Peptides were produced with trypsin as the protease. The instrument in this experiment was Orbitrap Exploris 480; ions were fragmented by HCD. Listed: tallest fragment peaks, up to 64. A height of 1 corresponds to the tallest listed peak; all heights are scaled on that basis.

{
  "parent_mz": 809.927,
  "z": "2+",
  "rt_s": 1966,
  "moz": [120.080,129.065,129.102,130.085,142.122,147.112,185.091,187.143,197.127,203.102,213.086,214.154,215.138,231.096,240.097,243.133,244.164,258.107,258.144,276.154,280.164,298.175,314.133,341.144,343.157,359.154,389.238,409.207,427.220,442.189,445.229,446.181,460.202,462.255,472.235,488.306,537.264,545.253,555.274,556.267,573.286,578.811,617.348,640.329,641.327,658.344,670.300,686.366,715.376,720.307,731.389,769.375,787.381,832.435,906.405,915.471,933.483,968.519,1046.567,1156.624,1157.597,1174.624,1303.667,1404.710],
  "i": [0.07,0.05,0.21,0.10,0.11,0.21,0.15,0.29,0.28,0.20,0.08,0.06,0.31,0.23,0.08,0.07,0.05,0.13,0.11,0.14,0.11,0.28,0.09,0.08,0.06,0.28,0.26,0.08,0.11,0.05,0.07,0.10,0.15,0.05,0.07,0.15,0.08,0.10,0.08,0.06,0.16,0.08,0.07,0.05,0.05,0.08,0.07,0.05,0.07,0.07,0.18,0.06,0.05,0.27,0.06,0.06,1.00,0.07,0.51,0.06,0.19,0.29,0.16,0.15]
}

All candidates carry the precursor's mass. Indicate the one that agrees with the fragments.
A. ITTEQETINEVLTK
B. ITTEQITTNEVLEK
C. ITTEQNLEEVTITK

(B)
b and y ions matched in the spectrum: 8 for A, 16 for B and 8 for C.

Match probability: 99%
Assignments:
y1 +K 147.112
y2 +E 276.154
y3 +L 389.238
y4 +V 488.306
y5 +E 617.348
y6 +N 731.389
y7 +T 832.435
y8 +T 933.483
y9 +I 1046.567
y10 +Q 1174.624
y11 +E 1303.667
y12 +T 1404.710
b2 +IT 215.138
b4 +TE 445.229
b5 +Q 573.286
b6 +I 686.366
y1-H2O 129.102
y1-NH3 130.085
y2-H2O 258.144
y8-H2O 915.471
y10-H2O 1156.624
y10-NH3 1157.597
y10-H2O²⁺ 578.811
b2-H2O 197.127
b3-H2O 298.175
b4-H2O 427.220
b5-H2O 555.274
a2 187.143
int. TT-H2O 185.091
int. TT 203.102
int. TE-H2O 213.086
int. TE 231.096
int. EQ-H2O 240.097
int. LE 243.133
int. EQ 258.107
int. TEQ-H2O 341.144
int. NEV 343.157
int. TEQ 359.154
int. TTEQ 460.202
int. TEQI 472.235